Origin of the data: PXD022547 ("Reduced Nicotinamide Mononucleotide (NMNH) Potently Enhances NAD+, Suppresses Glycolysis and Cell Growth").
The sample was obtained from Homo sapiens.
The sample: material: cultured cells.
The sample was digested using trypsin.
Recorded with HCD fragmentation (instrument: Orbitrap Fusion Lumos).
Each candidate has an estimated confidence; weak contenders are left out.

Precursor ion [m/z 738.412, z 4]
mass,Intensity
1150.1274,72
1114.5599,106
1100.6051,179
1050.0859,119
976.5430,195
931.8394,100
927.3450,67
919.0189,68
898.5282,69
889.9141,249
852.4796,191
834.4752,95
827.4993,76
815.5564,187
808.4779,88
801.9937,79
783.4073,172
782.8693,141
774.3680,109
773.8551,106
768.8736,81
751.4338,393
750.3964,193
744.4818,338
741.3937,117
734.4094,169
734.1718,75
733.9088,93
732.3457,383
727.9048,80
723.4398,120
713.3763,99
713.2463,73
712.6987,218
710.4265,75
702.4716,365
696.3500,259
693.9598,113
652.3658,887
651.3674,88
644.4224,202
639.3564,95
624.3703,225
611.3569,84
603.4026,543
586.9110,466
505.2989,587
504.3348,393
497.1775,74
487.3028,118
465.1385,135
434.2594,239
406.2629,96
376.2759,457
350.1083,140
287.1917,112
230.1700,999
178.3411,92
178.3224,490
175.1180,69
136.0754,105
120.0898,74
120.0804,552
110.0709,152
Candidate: [+229.1629]-GFAFVTFDD[-18.0106]HDTVDK[+229.1629]IVVQK[+229.1629]
Chance of being right: 0.50
Alternative assignments: [+229.1629]-GFAFVTFD[-18.0106]DHDTVDK[+229.1629]IVVQK[+229.1629], 0.30; [+229.1629]-GFAFVTFDDHD[-18.0106]TVDK[+229.1629]IVVQK[+229.1629], 0.10
Protein's organism: Homo sapiens; Measured neutral mass: 2949.619 Da
Explained peaks (first sequence):
H immonium: 110.0709
F immonium: 120.0804
whole tag: 230.1700
b1: 287.1917
int(DD[-18.0106]H): 350.1083
y1: 376.2759
a2: 406.2629
b2: 434.2594
int(DD[-18.0106]HD): 465.1385
y2-NH3: 487.3028
int(FDD[-18.0106]H): 497.1775
y2: 504.3348
b3: 505.2989
y6 2+: 586.9110
y3: 603.4026
a4: 624.3703
y7 2+: 644.4224
y13 3+: 651.3674
b4: 652.3658
y8 2+: 693.9598
y4: 702.4716
b15 3+: 712.6987
a5: 723.4398
b11 2+: 732.3457
p-H2O 4+: 733.9088
y9 2+: 744.4818
b16 3+: 750.3964
b5: 751.4338
b12-H2O 2+: 773.8551
b12 2+: 782.8693
b17 3+: 783.4073
y10 2+: 801.9937
y5: 815.5564
b6-H2O: 834.4752
b6: 852.4796
b14 2+: 889.9141
y13 2+: 976.5430
y14 2+: 1050.0859
y15 2+: 1100.6051
y16 2+: 1150.1274